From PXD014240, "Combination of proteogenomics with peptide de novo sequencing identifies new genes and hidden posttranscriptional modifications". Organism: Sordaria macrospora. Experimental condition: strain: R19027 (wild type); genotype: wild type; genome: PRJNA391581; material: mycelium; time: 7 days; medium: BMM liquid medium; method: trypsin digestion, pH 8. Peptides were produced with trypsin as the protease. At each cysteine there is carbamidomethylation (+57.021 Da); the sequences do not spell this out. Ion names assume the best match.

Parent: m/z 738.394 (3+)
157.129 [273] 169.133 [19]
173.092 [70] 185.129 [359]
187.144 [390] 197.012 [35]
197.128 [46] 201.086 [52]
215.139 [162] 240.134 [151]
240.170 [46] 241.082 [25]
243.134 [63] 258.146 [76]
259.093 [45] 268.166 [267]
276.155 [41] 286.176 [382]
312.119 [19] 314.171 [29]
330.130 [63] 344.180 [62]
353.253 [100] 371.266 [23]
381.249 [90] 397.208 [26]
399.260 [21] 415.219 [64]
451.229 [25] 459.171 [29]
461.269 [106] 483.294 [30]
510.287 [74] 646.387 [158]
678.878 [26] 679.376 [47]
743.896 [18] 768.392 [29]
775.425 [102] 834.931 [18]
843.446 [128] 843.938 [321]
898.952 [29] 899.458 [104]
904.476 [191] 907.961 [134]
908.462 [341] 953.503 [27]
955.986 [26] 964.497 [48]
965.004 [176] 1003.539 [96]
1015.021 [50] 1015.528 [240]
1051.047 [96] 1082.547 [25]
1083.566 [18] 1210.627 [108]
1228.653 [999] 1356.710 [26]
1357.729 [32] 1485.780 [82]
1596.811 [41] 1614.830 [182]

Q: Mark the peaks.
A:
* 173.092 = int. AT
* 185.129 = b2
* 187.144 = int. TL-CO
* 197.128 = int. TL-H2O
* 201.086 = int. EA
* 215.139 = int. TL
* 241.082 = int. EE-H2O
* 243.134 = int. LE
* 258.146 = y2-H2O
* 259.093 = int. EE
* 268.166 = b3-H2O
* 276.155 = y2
* 286.176 = b3
* 312.119 = int. EAE-H2O
* 314.171 = int. LEA
* 330.130 = int. EAE
* 344.180 = int. TLE
* 371.266 = a4
* 381.249 = b4-H2O
* 399.260 = b4
* 415.219 = int. ATLE
* 459.171 = int. EAEE
* 461.269 = y4
* 510.287 = b5-H2O
* 646.387 = y6
* 678.878 = y12^2
* 775.425 = y7
* 834.931 = y15-NH3^2
* 843.446 = y15^2
* 898.952 = y16-H2O^2
* 899.458 = y16-NH3^2
* 904.476 = y8
* 907.961 = y16^2
* 955.986 = y17-NH3^2
* 964.497 = y17^2
* 1003.539 = y9
* 1015.021 = y18^2
* 1210.627 = b11
* 1228.653 = y11
* 1485.780 = y13
* 1596.811 = y14-H2O
* 1614.830 = y14

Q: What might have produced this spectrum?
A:
1. LATLEAEEKPQVEEGKGKEK - 0.99

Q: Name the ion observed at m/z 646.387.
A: It is y6 at m/z 646.387: the last 6 residues (GKGKEK), charge 1+.

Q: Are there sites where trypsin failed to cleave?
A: Yes, 2: after K16 and K18.

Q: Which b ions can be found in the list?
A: b2, b3, b4 and b11.

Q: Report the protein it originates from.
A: Tetratricopeptide SHNi-TPR domain-containing protein (SMACR_07816, A0A8S8ZRA2), residues 217 to 236.